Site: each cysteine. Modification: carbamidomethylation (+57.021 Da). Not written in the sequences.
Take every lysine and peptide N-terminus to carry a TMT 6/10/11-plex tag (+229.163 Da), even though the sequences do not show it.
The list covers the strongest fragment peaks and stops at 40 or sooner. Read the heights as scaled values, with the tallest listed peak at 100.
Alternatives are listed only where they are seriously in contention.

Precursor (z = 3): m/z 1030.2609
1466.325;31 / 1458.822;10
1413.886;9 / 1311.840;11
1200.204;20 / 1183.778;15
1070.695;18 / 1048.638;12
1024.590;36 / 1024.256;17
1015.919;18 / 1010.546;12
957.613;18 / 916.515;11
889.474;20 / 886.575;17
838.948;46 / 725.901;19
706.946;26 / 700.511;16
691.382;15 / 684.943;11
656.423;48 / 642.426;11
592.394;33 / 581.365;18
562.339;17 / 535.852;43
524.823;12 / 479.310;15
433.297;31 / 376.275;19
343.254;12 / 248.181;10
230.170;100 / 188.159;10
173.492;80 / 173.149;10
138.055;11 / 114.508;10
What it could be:
1) LKGEALLQTPECEIKEEGK - 99%
Elemental formula: C125[13C]16H238N28[15N]4O41S
Calculated monoisotopic mass: 3087.7661 Da
Matched intensity: 71%
Neutral mass: 3087.761 Da
Stretches of unproven order: G3-E4, P10-E11, C12-E13
Fragment assignments: tag ion 230.170, b1 343.254, y1 376.275, y2 433.297, b5^2 479.310, y5^2 524.823, b6^2 535.852, y3 562.339, y6^2 581.365, b7^2 592.394, b8^2 656.423, y4 691.382, b2 700.511, b9^2 706.946, y8^2 725.901, y10^2 838.948, b4 886.575, y11^2 889.474, b5 957.613, parent-18^3 1024.256, parent-17^3 1024.590, y5 1048.638, b6 1070.695, b7 1183.778, b8 1311.840

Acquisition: This sample is of Sus scrofa domesticus origin. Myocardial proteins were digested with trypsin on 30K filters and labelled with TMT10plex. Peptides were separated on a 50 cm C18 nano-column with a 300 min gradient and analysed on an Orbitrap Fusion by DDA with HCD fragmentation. Experimental condition: strain: Large White; material: myocardial tissue. Enzyme used for proteolysis: trypsin. Instrument = Orbitrap Fusion; fragmentation = HCD.